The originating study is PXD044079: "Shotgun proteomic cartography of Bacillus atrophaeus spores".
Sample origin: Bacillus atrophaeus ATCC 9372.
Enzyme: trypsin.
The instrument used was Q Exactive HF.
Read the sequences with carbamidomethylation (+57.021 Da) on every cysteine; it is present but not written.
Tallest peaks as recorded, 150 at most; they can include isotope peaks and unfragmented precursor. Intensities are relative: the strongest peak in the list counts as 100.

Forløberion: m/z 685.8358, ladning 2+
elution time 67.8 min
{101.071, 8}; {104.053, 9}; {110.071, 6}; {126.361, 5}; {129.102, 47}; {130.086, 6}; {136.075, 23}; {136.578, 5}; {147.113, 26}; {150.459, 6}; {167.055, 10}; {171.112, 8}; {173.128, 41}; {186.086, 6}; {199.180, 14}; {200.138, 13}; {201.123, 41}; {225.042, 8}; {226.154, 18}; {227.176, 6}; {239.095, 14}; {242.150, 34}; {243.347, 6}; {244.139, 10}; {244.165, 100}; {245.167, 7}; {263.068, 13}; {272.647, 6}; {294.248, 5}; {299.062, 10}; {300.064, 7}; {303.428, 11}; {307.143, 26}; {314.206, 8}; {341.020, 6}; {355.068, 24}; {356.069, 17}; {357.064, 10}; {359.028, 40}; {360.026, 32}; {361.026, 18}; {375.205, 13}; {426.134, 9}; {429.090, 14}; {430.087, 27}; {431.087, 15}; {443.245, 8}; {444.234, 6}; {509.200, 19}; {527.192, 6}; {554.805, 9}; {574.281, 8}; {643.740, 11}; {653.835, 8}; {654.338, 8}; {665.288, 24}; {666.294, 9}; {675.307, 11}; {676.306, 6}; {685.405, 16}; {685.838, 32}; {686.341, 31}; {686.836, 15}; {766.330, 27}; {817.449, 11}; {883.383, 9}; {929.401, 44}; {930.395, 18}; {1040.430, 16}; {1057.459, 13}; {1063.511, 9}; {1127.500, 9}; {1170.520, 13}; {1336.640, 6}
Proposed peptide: SIIQYTGVSDCK (0.99)
Molecular formula: C58H95N15O21S
Mass error: +1.7 ppm
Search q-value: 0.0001
From protein: Aspartyl/glutamyl-tRNA(Asn/Gln) amidotransferase subunit B (gatB, A0ABM5LTF7)
Protein positions: 173-184
Organism: Bacillus atrophaeus
Precursor neutral mass: 1369.657 Da
Order not fixed by the main ion series: S1-I2, G7-V8, S9-D10
Identified fragments: 101.071 [imm(Q)], 129.102 [y1-18], 130.086 [y1-17], 136.075 [imm(Y)], 147.113 [y1], 173.128 [a2], 201.123 [b2], 307.143 [y2], 314.206 [b3], 509.200 [y4], 665.288 [y6], 666.294 [y6 iso1], 766.330 [y7], 929.401 [y8], 1040.430 [y9-17], 1057.459 [y9]